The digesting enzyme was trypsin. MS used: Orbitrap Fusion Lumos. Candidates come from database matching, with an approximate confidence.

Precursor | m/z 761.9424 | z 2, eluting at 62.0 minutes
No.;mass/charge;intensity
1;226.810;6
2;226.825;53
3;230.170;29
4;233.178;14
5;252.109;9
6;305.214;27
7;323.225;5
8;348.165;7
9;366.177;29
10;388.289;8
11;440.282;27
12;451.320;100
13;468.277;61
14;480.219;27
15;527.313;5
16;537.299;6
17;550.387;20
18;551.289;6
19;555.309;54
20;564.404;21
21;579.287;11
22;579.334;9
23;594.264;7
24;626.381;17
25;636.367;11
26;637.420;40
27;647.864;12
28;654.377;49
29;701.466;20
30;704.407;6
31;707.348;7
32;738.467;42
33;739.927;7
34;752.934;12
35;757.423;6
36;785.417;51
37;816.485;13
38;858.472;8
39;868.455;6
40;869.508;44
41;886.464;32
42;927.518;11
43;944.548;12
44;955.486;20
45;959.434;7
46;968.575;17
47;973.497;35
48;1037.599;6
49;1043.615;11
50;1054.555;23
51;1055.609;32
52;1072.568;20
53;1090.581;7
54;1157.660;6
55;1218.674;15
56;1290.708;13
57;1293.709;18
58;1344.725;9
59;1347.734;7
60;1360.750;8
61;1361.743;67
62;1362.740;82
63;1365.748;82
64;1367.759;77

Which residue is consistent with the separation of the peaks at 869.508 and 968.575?
A difference of 99.067 is observed; it matches valine (V), residue mass 99.068.

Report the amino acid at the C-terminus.
Lysine (K)

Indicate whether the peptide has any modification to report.
Yes. Modification list: a TMTpro tag on the N-terminus and a TMTpro tag on K8.

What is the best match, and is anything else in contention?
[+304.2071]-YSVMTSVK[+304.2071]
Match probability: 0.99
Next best: none close

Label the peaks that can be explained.
305.21 intact tag, 440.28 a1+, 451.32 y1+, 468.28 b1+, 527.31 a2+, 537.30 b2-H2O+, 550.39 y2+, 555.31 b2+, 626.38 a3+, 636.37 b3-H2O+, 637.42 y3+, 654.38 b3+, 738.47 y4+, 752.93 parent-H2O++, 757.42 a4+, 785.42 b4+, 858.47 a5+, 868.46 b5-H2O+, 869.51 y5+, 886.46 b5+, 955.49 b6-H2O+, 968.58 y6+, 973.50 b6+, 1037.60 y7-H2O+, 1054.56 b7-H2O+, 1055.61 y7+, 1072.57 b7+

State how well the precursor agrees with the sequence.
Since the calculated m/z is 761.9434, the error works out to -1.3 ppm.